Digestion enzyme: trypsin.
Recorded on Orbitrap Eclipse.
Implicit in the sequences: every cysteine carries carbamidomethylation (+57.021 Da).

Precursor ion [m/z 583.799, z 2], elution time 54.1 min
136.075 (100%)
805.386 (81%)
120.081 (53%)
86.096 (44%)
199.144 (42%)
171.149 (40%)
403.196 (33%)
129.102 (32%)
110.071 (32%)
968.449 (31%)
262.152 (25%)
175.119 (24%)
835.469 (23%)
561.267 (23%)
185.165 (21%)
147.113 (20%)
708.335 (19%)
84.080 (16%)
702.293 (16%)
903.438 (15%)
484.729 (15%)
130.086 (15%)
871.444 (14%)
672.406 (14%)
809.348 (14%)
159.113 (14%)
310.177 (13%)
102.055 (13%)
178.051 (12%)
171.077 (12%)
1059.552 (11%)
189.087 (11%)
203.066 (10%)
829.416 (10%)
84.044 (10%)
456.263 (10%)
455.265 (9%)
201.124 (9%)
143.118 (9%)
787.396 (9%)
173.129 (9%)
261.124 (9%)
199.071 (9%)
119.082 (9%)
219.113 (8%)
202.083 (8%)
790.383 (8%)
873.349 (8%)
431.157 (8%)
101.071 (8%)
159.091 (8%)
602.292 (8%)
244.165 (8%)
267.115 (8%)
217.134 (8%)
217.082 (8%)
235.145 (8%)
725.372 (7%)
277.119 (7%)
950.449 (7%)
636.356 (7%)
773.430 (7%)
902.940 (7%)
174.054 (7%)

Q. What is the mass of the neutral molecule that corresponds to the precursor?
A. In daltons, 1165.583, from (m/z − 1.00728) × 2.

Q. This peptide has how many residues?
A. Length: 10 residues.

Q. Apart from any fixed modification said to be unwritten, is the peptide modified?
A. None.

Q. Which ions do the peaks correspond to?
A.
y1	175.119
y2	262.152
y5	561.267
y6	708.335
y7	805.386
y7^2	403.196
y8	968.449
y8^2	484.729
b2	199.144
a2	171.149
DS internal	203.066
YP internal	261.124
F immonium	120.081
Y immonium	136.075

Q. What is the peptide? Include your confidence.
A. {"VVYPFSPDSR": 0.99}

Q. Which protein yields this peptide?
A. Kinesin motor domain-containing protein (TGME49_267370, S8EYX5), residues 1872 to 1881.

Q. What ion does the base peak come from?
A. m/z: 136.075 | Ion: Y immonium | Description: the immonium ion of tyrosine

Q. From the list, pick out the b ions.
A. b2.

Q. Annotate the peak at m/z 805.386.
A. m/z 805.386: y7, the last 7 residues (PFSPDSR), charge 1+.